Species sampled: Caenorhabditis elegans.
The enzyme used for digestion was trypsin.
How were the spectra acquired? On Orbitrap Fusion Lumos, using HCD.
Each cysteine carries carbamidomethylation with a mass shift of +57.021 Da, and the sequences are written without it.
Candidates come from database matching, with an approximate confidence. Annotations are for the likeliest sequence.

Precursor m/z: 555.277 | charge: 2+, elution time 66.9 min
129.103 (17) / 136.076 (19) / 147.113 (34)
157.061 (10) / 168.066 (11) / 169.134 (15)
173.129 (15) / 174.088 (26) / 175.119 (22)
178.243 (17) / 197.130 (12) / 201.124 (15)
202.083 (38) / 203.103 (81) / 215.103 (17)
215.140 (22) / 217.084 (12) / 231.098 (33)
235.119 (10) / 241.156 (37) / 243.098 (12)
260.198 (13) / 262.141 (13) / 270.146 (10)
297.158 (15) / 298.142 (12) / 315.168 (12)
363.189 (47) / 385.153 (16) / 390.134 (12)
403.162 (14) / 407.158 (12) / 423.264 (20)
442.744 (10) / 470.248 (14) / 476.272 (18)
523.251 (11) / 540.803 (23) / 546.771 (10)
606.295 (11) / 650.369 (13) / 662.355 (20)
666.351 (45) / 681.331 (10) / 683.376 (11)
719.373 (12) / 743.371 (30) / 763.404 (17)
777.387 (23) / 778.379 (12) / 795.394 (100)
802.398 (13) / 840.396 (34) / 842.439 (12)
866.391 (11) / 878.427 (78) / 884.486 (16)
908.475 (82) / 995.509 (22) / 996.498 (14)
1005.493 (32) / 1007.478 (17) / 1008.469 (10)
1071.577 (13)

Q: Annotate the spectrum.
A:
147.113,y1
260.198,y2
423.264,y3
666.351,y5
795.394,y6
908.475,y7
995.509,y8
202.083,b2
315.168,b3
129.103,y1-H2O
777.387,y6-H2O
297.158,b3-H2O
298.142,b3-NH3
174.088,a2
546.771,precursor-NH3++
407.158,internal NEY
136.076,imm. Y

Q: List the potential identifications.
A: NSLENEYLK [99%]
Further peaks fit a co-eluting peptide: TEDTWITDK (2+), giving b2 231.098, y2 262.141, y3 363.189, y4 476.272, y5 662.355, y6 763.404, y7 878.427, y8 1007.478